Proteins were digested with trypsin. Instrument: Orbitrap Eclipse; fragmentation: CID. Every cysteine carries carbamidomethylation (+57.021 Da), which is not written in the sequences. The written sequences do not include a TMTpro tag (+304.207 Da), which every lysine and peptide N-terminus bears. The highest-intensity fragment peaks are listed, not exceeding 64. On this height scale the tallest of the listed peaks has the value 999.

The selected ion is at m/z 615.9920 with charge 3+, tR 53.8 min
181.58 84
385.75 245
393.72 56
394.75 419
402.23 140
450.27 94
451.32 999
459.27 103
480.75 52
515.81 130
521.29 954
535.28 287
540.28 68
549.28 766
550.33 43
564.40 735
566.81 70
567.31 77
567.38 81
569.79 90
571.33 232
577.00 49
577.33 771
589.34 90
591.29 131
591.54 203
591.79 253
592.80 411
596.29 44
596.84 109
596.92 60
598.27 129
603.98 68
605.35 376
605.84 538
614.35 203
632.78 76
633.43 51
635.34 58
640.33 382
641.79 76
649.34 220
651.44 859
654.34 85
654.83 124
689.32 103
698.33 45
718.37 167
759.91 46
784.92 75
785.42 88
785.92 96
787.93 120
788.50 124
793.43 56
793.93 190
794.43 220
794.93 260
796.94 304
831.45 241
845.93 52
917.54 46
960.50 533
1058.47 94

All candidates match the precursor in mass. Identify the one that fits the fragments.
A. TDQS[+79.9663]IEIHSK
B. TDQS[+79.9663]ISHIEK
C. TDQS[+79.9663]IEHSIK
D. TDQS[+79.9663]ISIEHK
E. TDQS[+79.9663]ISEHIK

The answer is C.

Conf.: 99%
Fragment ions: 451.32 -> y(1), 564.40 -> y(2), 651.44 -> y(3), 788.50 -> y(4), 394.75 -> y(4)(2+), 917.54 -> y(5), 459.27 -> y(5)(2+), 515.81 -> y(6)(2+), 521.29 -> b(2), 649.34 -> b(3), 1058.47 -> b(6), 598.27 -> b(7)(2+), 641.79 -> b(8)(2+), 698.33 -> b(9)(2+), 633.43 -> y(3)-18, 385.75 -> y(4)-18(2+), 450.27 -> y(5)-18(2+), 550.33 -> y(7)-98(2+), 614.35 -> y(8)-98(2+), 654.34 -> y(8)-18(2+), 654.83 -> y(8)-17(2+), 718.37 -> b(4)-98, 831.45 -> b(5)-98, 960.50 -> b(6)-98, 549.28 -> b(7)-98(2+), 592.80 -> b(8)-98(2+), 632.78 -> b(8)-18(2+), 689.32 -> b(9)-18(2+)